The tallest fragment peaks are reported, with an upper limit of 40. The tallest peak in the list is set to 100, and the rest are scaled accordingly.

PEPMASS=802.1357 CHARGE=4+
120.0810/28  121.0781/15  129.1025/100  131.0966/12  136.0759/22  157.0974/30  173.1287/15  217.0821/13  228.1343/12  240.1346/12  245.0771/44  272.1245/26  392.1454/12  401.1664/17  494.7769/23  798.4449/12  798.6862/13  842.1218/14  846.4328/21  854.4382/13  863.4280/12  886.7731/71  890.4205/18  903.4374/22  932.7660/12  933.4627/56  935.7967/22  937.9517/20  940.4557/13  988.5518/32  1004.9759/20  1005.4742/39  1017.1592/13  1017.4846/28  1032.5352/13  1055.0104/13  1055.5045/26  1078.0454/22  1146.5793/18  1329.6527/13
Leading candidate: no peptide assigned

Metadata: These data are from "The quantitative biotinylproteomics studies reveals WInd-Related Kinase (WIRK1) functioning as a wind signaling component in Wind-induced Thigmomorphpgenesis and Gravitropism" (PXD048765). The origin of the sample is Arabidopsis thaliana. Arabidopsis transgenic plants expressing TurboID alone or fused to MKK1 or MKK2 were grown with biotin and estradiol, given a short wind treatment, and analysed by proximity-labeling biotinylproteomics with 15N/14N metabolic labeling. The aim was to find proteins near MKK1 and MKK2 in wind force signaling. Experimental condition: material: aerial parts; treatment: wind 4 m/s for 5 min; genotype: MKK1-TurboID transgenic. These spectra were measured on Orbitrap Fusion Lumos.